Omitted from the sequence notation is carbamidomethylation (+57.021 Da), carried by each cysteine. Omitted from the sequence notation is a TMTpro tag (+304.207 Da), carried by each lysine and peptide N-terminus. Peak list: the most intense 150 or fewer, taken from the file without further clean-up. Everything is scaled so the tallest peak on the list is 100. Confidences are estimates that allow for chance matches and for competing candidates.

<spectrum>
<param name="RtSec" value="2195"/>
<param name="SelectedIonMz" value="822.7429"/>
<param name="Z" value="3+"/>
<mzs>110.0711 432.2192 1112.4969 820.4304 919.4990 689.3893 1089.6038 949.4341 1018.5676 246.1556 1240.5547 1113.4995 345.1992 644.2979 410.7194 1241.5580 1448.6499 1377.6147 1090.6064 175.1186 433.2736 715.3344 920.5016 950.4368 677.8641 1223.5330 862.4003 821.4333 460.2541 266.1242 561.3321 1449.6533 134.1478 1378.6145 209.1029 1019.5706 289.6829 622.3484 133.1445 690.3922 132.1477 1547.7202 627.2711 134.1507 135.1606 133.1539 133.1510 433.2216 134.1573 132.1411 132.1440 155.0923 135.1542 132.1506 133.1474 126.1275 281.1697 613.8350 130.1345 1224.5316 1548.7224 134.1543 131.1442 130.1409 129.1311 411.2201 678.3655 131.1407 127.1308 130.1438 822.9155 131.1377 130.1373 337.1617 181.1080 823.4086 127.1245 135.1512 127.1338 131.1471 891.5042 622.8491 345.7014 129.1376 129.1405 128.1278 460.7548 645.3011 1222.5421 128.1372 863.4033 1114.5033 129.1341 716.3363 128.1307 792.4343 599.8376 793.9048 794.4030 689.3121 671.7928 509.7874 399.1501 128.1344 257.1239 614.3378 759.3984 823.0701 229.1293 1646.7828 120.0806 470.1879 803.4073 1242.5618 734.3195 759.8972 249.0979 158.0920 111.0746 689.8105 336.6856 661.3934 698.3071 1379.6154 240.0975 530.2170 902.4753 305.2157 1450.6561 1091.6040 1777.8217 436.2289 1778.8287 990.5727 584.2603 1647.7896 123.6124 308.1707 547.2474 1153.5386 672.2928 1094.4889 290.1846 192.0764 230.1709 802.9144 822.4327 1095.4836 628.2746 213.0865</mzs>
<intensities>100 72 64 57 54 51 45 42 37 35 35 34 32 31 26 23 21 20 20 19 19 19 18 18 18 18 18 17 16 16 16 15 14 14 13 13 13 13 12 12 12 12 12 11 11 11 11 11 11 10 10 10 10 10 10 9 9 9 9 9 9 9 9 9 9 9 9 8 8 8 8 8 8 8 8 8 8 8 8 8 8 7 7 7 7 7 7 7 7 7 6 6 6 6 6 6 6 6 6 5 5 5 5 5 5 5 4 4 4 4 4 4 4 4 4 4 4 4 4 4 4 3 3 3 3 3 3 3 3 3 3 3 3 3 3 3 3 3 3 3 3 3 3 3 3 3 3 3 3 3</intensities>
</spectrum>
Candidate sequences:
* QQQMVVAHQYSFAPDGEAR, probability 0.99
Chemical formula: C101[13C]7H165N29[15N]2O33S | Monoisotopic mass: 2465.2082 Da | Mass error: -0.6 ppm | Matched intensity: 88% | Backbone bonds with an ion: 17 of 18 | Protein: Tensin-3 (TNS3, Q68CZ2) | Location: 592-610
Peak assignments: 175.1186 y1, 246.1556 y2, 432.2192 y4, 547.2474 y5, 644.2979 y6, 715.3344 y7, 862.4003 y8, 949.4341 y9, 1112.4969 y10, 1240.5547 y11, 1377.6147 y12, 689.3121 y12(2+), 1448.6499 y13, 1547.7202 y14, 1646.7828 y15, 1777.8217 y16, 433.2736 b1, 561.3321 b2, 689.3893 b3, 820.4304 b4, 919.4990 b5, 1018.5676 b6, 1089.6038 b7, 613.8350 b8(2+), 677.8641 b9(2+), 759.3984 b10(2+), 802.9144 b11(2+), 158.0920 y1-NH3, 229.1293 y2-NH3, 530.2170 y5-NH3, 627.2711 y6-NH3, 698.3071 y7-NH3, 1094.4889 y10-H2O, 1222.5421 y11-H2O, 1223.5330 y11-NH3, 803.4073 b4-NH3, 902.4753 b5-NH3, 793.9048 b11-H2O(2+), 661.3934 a3, 792.4343 a4, 891.5042 a5, 990.5727 a6, 181.1080 int(AH-CO), 209.1029 int(AH), 213.0865 int(PD), 257.1239 int(QQ), 266.1242 int(HQ), 308.1707 int(VAH), 337.1617 int(AHQ), 399.1501 int(PDGE), 436.2289 int(VAHQ), 470.1879 int(PDGEA), 110.0711 imm H, 120.0806 imm F, 305.2157 whole tag, 126.1275 tag reporter, 127.1245 tag reporter, 127.1308 tag reporter, 127.1338 tag reporter, 128.1278 tag reporter, 128.1307 tag reporter, 128.1344 tag reporter, 128.1372 tag reporter, 129.1311 tag reporter, 129.1341 tag reporter, 129.1376 tag reporter, 129.1405 tag reporter, 130.1345 tag reporter, 130.1373 tag reporter, 130.1409 tag reporter, 130.1438 tag reporter, 131.1377 tag reporter, 131.1407 tag reporter, 131.1442 tag reporter, 131.1471 tag reporter, 132.1411 tag reporter, 132.1440 tag reporter, 132.1477 tag reporter, 132.1506 tag reporter, 133.1445 tag reporter, 133.1474 tag reporter, 133.1510 tag reporter, 133.1539 tag reporter, 134.1478 tag reporter, 134.1507 tag reporter, 134.1543 tag reporter, 134.1573 tag reporter, 135.1512 tag reporter, 135.1542 tag reporter, 135.1606 tag reporter, 111.0746 imm H 13C, 433.2216 y4 13C, 614.3378 b8(2+) 13C, 628.2746 y6-NH3 13C, 645.3011 y6 13C, 678.3655 b9(2+) 13C, 689.8105 y12(2+) 13C, 690.3922 b3 13C, 716.3363 y7 13C, 759.8972 b10(2+) 13C, 794.4030 b11-H2O(2+) 13C, 821.4333 b4 13C, 822.4327 b4 13C2, 863.4033 y8 13C, 920.5016 b5 13C, 950.4368 y9 13C, 1019.5706 b6 13C, 1090.6064 b7 13C, 1091.6040 b7 13C2, 1095.4836 y10-H2O 13C, 1113.4995 y10 13C, 1114.5033 y10 13C2, 1224.5316 y11-NH3 13C, 1241.5580 y11 13C, 1242.5618 y11 13C2, 1378.6145 y12 13C, 1379.6154 y12 13C2, 1449.6533 y13 13C, 1450.6561 y13 13C2, 1548.7224 y14 13C, 1647.7896 y15 13C, 1778.8287 y16 13C

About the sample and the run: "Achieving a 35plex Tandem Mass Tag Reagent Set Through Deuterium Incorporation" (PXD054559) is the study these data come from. Derived from Homo sapiens. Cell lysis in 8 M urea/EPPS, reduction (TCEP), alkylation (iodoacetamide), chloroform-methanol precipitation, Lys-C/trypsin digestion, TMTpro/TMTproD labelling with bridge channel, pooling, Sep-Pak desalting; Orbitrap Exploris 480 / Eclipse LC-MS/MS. Digestion was done with trypsin. Peptides were fragmented with HCD.